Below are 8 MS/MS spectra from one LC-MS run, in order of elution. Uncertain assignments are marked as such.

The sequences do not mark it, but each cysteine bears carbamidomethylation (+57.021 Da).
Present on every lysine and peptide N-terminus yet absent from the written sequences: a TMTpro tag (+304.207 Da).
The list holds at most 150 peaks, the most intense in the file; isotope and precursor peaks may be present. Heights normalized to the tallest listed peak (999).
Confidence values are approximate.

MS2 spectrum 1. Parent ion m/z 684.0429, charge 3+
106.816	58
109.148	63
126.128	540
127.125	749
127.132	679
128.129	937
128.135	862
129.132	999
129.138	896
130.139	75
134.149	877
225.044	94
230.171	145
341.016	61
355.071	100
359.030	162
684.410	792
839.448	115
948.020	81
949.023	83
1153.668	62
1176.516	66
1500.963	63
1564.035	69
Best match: not identified
Neutral mass: 2049.107 Da

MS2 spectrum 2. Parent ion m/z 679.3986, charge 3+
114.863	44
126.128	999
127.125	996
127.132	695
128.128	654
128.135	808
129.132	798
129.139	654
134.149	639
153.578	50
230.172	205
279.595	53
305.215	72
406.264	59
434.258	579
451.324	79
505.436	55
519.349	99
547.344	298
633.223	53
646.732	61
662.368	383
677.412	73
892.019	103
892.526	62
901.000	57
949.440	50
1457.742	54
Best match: unassigned
Neutral mass: 2035.174 Da

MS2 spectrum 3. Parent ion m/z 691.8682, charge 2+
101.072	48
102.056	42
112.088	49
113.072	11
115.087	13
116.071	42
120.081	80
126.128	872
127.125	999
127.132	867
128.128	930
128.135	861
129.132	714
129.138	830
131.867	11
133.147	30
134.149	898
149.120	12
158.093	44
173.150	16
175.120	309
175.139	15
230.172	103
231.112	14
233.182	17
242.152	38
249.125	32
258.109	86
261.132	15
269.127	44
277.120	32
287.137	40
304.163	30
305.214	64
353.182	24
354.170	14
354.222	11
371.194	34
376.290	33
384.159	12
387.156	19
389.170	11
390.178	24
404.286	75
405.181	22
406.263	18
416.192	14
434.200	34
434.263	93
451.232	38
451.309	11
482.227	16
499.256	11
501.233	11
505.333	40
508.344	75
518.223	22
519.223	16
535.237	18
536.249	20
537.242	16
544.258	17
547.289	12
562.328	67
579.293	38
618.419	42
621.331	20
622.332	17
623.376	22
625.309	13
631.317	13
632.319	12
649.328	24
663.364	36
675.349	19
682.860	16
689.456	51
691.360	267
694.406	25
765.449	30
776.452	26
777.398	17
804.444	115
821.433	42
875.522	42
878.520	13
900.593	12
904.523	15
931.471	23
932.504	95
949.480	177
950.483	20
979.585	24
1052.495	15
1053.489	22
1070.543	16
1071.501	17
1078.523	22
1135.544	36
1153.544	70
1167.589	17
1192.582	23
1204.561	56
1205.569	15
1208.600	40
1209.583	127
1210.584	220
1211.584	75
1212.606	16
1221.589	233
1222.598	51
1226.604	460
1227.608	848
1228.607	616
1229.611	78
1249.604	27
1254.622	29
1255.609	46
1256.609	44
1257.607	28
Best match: EQELQFER
P(correct): 70%
Runners-up: anything else (confidence 30%)
Neutral mass: 1381.722 Da
Identified fragments:
reporter	127.125
reporter	128.128
reporter	134.149
reporter	126.128
reporter	127.132
reporter	128.135
reporter	129.138
reporter	129.132
y1	175.120
y7	949.480
b4	804.444
b5	932.504
b1	434.263
Imm-F	120.081
tag ion	305.214
Imm-R-NH3	112.088
Imm-Q	101.072
y1-NH3	158.093
Imm-E	102.056
y2-NH3	287.137
y3	451.232
y4	579.293
a3	663.364
internal-QEL	371.194
y3-NH3	434.200
reporter	133.147
y2	304.163
a4	776.452
internal-QEL-H2O	353.182
y7-H2O	931.471
internal-QFE	405.181
y7 13C	950.483
y5-NH3	675.349
a1	406.263
p-H2O^2+	682.860
internal-QELQ	499.256

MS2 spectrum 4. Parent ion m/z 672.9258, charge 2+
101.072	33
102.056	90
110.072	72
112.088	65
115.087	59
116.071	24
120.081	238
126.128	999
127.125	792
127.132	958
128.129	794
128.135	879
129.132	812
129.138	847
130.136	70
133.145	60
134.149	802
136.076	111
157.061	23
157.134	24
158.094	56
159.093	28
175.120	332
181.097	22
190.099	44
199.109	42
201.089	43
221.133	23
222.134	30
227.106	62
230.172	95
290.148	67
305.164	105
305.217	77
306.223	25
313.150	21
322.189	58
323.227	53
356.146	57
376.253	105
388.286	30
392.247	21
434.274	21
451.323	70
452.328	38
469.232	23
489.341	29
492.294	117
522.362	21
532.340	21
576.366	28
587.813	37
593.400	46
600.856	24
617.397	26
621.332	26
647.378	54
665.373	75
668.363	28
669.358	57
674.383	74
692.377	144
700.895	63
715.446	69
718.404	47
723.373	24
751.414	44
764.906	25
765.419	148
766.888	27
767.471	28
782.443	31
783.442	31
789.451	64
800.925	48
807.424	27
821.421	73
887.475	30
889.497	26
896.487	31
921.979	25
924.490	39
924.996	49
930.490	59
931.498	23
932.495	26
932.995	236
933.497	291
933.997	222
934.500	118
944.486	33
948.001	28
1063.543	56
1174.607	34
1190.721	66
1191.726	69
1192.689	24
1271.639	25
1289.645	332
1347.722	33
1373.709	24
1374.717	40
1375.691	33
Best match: unknown
Neutral mass: 1343.837 Da

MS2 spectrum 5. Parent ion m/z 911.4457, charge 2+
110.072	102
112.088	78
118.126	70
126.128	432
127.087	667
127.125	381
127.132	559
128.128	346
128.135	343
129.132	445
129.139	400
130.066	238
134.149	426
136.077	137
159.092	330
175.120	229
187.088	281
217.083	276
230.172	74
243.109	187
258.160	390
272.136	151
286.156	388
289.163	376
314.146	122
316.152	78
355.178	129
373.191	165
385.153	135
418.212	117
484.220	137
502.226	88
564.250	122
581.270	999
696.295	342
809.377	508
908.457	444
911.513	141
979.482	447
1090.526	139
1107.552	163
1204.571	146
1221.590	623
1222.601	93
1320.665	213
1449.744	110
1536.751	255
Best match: no reliable match
Neutral mass: 1820.877 Da

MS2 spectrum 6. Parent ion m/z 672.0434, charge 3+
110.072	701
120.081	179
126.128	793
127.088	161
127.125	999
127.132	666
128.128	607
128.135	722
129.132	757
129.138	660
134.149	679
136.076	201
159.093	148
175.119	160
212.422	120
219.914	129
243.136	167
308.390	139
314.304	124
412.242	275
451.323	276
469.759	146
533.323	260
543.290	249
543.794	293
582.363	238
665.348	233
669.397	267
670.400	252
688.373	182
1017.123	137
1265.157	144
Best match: no reliable match
Neutral mass: 2013.108 Da

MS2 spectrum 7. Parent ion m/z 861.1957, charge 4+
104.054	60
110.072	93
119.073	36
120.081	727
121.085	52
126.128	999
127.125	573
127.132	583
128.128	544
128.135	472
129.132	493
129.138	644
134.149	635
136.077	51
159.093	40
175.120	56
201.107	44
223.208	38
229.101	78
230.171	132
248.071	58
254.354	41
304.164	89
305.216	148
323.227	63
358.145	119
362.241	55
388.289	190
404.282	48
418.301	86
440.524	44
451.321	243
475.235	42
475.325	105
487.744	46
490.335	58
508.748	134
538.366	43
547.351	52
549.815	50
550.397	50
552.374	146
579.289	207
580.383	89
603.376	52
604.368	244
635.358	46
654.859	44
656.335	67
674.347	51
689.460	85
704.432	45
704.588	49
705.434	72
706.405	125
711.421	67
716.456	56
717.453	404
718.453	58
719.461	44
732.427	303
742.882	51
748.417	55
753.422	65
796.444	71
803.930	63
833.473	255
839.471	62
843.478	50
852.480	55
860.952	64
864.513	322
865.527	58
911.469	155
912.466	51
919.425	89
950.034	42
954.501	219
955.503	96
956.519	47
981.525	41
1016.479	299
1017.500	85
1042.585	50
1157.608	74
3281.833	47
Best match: not identified
Neutral mass: 3440.754 Da

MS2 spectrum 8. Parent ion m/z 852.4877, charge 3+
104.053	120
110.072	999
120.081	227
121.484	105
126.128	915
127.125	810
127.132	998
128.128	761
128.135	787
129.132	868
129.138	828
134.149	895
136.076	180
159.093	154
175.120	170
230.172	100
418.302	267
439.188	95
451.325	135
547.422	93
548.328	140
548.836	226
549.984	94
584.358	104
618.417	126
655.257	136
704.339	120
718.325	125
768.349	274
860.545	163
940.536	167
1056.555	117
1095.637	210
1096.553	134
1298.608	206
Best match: LVTLELWADDPDYLKR
P(correct): 90%
Elemental formula: C106[13C]14H189N23[15N]4O33; Monoisotopic mass: 2554.4292 Da; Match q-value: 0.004; Neutral mass: 2554.441 Da
Identified fragments:
reporter	127.132
reporter	126.128
reporter	134.149
reporter	129.132
reporter	129.138
reporter	127.125
reporter	128.135
reporter	128.128
b1	418.302
Imm-Y	136.076
y1	175.120
b5	860.545
Imm-W	159.093
y6^2+	548.328
b3	618.417

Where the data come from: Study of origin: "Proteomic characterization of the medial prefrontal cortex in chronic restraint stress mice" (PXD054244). The sample is from Mus musculus. Sample details: material: medial prefrontal cortex. The peptides result from digestion with trypsin. The spectra were recorded on Orbitrap Fusion Lumos.